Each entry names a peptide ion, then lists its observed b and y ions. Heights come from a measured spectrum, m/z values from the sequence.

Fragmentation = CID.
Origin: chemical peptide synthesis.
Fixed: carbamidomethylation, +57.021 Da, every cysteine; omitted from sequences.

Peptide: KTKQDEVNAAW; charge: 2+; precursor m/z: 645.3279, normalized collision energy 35
205.097 8 y1+
230.150 5 b2+
276.134 10 y2+
301.169 1 b5++
347.171 2 y3+
358.245 3 b3+
365.690 1 b6++
415.224 2 b7++
461.214 4 y4+
472.246 6 b8++
486.303 8 b4+
507.764 14 b9++
530.757 1 y9++
543.283 100 b10++
560.283 2 y5+
581.280 1 y10++
601.330 20 b5+
689.325 4 y6+
730.373 12 b6+
804.352 1 y7+
829.441 21 b7+
932.411 2 y8+
943.484 11 b8+
1014.521 19 b9+
1060.506 3 y9+
1085.559 20 b10+
1161.553 7 y10+

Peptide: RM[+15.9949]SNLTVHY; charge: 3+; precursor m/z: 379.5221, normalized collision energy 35
160.074 1 y2++
182.081 37 y1+
196.092 1 b3++
209.608 1 y3++
253.113 22 b4++
260.132 21 y4++
304.144 5 b2+
309.655 72 b5++
316.674 11 y5++
319.140 8 y2+
360.179 40 b6++
373.695 37 y6++
391.176 2 b3+
418.208 62 y3+
478.243 32 b8++
505.219 41 b4+
519.256 100 y4+
618.303 13 b5+
632.340 7 y5+
719.350 1 b6+
746.383 1 y6+
818.419 1 b7+
833.415 1 y7+

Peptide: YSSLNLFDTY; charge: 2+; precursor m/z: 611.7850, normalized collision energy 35
182.081 26 y1+
251.103 7 b2+
283.129 12 y2+
338.135 36 b3+
398.156 29 y3+
451.219 10 b4+
545.224 100 y4+
565.262 26 b5+
658.308 24 y5+
678.346 84 b6+
772.351 18 y6+
825.414 44 b7+
885.435 15 y7+
940.441 17 b8+
1041.489 39 b9+
1059.499 4 y9+

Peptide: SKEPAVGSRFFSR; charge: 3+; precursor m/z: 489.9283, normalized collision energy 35
173.092 1 b3++
175.119 1 y1+
205.113 1 y3++
216.134 9 b2+
257.137 1 b5++
262.151 1 y2+
306.671 1 b6++
335.182 1 b7++
345.177 11 b3+
356.698 1 y5++
400.214 1 y6++
409.219 1 y3+
428.725 2 y7++
442.230 1 b4+
456.749 1 b9++
478.259 2 y8++
513.778 1 y9++
530.283 1 b10++
556.288 1 y4+
562.304 100 y10++
603.817 1 b11++
612.335 1 b6+
626.825 75 y11++
647.333 1 b12++
669.357 1 b7+
690.873 1 y12++
712.389 1 y5+
756.389 1 b8+
856.442 1 y7+
912.490 1 b9+
955.511 1 y8+

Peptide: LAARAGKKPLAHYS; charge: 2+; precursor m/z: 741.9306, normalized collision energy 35
256.166 1 b3+
269.113 1 y2+
398.761 1 b8++
406.172 6 y3+
408.224 1 y7++
412.267 3 b4+
472.272 1 y8++
477.209 3 y4+
483.304 1 b5+
503.830 1 b10++
539.348 4 b11++
540.325 2 b6+
590.293 2 y5+
607.878 65 b12++
614.352 1 y11++
649.870 2 y12++
668.420 8 b7+
685.389 3 y13++
687.346 16 y6+
689.409 100 b13++
796.515 27 b8+
815.441 4 y7+
943.536 1 y8+
1000.557 2 y9+
1006.652 7 b10+
1071.595 2 y10+
1077.689 18 b11+
1214.748 1 b12+
1298.733 1 y12+

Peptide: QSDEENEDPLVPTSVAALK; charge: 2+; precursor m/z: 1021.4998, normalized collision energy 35
331.125 1 b3+
331.234 1 y3+
402.271 1 y4+
443.274 1 y9++
460.167 1 b4+
501.340 1 y5+
548.342 1 y11++
588.372 1 y6+
589.210 1 b5+
605.856 1 y12++
670.377 1 y13++
689.419 1 y7+
703.253 1 b6+
727.398 1 y14++
786.472 100 y8+
832.296 2 b7+
856.441 1 y16++
885.540 7 y9+
947.322 12 b8+
957.471 2 y18++
998.624 1 y10+
1044.375 1 b9+
1095.677 34 y11+
1157.459 3 b10+
1210.704 13 y12+
1256.528 42 b11+
1339.747 3 y13+
1353.580 1 b12+
1453.790 4 y14+
1454.628 2 b13+
1541.660 1 b14+
1582.832 1 y15+
1640.729 1 b15+
1711.766 1 b16+
1711.875 1 y16+
1782.803 1 b17+
1826.902 1 y17+
1895.887 1 b18+

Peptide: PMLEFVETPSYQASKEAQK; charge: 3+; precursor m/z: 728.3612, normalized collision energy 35
229.101 12 b2+
238.129 1 y4++
275.171 1 y2+
302.177 1 y5++
342.185 12 b3+
346.208 5 y3+
381.211 1 y7++
445.241 1 y8++
471.227 18 b4+
475.251 4 y4+
526.772 1 y9++
570.288 2 y10++
603.346 3 y5+
618.815 36 y11++
669.338 35 y12++
690.378 10 y6+
717.364 12 b6+
761.415 9 y7+
783.394 65 y14++
846.407 9 b7+
854.916 1 b15++
856.928 100 y15++
889.474 6 y8+
919.438 4 b16++
947.454 6 b8+
954.956 1 b17++
1018.985 4 b18++
1044.507 13 b9+
1052.537 2 y9+
1131.539 2 b10+
1139.569 2 y10+
1236.622 10 y11+
1294.602 1 b11+
1337.670 3 y12+
1422.661 1 b12+
1466.712 1 y13+
1493.698 1 b13+
1565.781 1 y14+
1580.730 1 b14+

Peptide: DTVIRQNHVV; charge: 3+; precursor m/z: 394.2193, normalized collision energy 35
118.086 4 y1+
217.082 19 b2+
217.155 19 y2+
234.632 1 y4++
293.171 2 b5++
316.150 5 b3+
354.214 2 y3+
357.201 4 b6++
376.712 24 y6++
414.222 2 b7++
429.234 2 b4+
433.254 74 y7++
468.257 6 y4+
482.752 100 b8++
482.788 100 y8++
532.286 22 b9++
533.312 9 y9++
585.336 1 b5+
596.315 1 y5+
713.394 1 b6+
827.437 1 b7+
964.496 1 b8+
964.569 1 y8+